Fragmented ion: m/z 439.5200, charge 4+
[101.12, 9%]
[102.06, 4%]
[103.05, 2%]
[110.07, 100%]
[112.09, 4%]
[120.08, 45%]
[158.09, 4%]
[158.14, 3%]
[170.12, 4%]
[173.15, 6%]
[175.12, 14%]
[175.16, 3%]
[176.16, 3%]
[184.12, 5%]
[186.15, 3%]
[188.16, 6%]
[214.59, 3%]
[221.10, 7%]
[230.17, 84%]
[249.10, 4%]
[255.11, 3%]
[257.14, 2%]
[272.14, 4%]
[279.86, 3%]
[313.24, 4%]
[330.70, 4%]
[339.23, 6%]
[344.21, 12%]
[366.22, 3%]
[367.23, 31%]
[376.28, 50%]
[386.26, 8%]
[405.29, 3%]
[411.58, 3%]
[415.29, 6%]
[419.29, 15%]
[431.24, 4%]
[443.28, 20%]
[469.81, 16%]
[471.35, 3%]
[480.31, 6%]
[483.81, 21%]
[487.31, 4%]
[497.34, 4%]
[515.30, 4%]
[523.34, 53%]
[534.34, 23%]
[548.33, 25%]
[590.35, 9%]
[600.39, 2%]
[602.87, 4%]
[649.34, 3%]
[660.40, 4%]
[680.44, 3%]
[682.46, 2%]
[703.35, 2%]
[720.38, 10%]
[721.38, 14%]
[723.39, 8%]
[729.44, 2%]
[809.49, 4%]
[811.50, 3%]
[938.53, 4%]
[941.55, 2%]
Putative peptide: (tmt)-HLK(tmt)EEHFK(tmt) (0.99)
Molecular formula: C73[13C]12H134N17[15N]3O19
Calculated monoisotopic mass: 1754.0448 Da
Protein match: 3-oxoacyl-[acyl-carrier-protein] reductase (Cbr4, Q91VT4)
Location: 187-194
Fragment ions:
y1+: 376.28
y2+: 523.34
y3+: 660.40
y3++: 330.70
b1+: 367.23
b1++: 184.12
b2+: 480.31
b3++: 419.29
b3+++: 279.86
b4++: 483.81
b5++: 548.33
b6+++: 411.58
a1+: 339.23
internal LK(tmt): 471.35
internal K(tmt)E: 487.31
internal LK(tmt)E: 600.39
internal LK(tmt)EE: 729.44
immonium E: 102.06
immonium H: 110.07
immonium F: 120.08
whole tag: 230.17

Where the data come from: Source organism: Mus musculus. Protease: trypsin. Acquisition instrument: Q Exactive HF.